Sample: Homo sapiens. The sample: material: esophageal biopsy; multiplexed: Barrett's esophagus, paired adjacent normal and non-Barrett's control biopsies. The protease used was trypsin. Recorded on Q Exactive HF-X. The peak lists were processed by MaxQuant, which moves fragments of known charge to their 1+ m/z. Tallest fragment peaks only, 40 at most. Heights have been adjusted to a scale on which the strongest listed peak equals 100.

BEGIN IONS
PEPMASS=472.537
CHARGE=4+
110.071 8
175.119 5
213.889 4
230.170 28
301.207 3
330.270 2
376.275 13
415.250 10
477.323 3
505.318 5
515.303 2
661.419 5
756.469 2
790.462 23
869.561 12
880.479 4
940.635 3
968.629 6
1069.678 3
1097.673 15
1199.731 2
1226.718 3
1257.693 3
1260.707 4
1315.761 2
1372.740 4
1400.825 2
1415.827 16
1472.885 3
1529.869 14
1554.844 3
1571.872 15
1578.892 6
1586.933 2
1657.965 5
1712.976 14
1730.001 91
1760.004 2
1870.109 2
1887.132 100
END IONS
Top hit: [TMT6plex]-ANPK[TMT6plex]VEEREK[TMT6plex] (confident)
Formula: C74[13C]12H146N19[15N]3O24; Bond coverage: 8 of 9; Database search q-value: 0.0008; Protein's organism: Homo sapiens; Precursor neutral mass: 1886.119 Da
Peaks accounted for: 1887.132 (prec); 230.170 (whole tag); 790.462 (y4); 1097.673 (b6); 376.275 (y1); 869.561 (b4); 415.250 (b2); 968.629 (b5); 661.419 (y3); 505.318 (y2); 1472.885 (y8); 301.207 (b1); 1069.678 (a6); 1226.718 (b7); 940.635 (a5); 1586.933 (y9)